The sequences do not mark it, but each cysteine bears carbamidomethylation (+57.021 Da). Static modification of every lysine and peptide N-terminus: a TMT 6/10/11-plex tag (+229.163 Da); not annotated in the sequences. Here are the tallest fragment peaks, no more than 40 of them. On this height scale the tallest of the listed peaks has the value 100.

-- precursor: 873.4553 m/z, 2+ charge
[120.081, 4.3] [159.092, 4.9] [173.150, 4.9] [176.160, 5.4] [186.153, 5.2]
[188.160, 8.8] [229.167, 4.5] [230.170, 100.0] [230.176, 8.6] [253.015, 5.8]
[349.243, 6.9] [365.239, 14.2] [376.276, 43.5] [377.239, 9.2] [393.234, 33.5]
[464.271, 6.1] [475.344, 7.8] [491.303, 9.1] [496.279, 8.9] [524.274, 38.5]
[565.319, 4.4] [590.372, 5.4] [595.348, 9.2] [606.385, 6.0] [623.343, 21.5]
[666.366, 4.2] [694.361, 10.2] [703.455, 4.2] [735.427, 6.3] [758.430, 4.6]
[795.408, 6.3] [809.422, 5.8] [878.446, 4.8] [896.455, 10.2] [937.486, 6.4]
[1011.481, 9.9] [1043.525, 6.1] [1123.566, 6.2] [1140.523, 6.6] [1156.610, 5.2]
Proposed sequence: YMVWSDEMVK, probability 0.99
Modified residues: only the fixed ones
Chemical formula: C74[13C]8H126N14[15N]2O21S2
Calculated mass: 1744.8934 Da
Precursor mass error: +1.5 ppm
Intensity explained: 73%
Bonds covered: 9 of 9
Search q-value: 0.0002
Measured neutral mass: 1744.896 Da
Order taken from the database: none
Fragment assignments: imm(W) = 159.092 | tag ion = 230.170 | a1 = 365.239 | y1 = 376.276 | b1 = 393.234 | y2 = 475.344 | a2 = 496.279 | b2 = 524.274 | a3 = 595.348 | y3 = 606.385 | b3 = 623.343 | y4 = 735.427 | b4 = 809.422 | b5-H2O = 878.446 | b5 = 896.455 | y6 = 937.486 | b6 = 1011.481 | y7 = 1123.566 | b7 = 1140.523
Likely co-fragmented peptide: FSTETTFLVDK (2+), giving b2 = 464.271 | y2 = 491.303 | b3 = 565.319 | y3 = 590.372 | b4 = 694.361 | y4 = 703.455 | b5 = 795.408 | b7 = 1043.525 | b8 = 1156.610

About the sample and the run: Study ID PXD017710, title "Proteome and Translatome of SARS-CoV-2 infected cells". Sample origin: Homo sapiens. Conditions of this sample: run type: fraction series; material: cells; fraction: 5. The protein sample was treated with trypsin for digestion. Fragmentation: HCD; instrument: Q Exactive HF.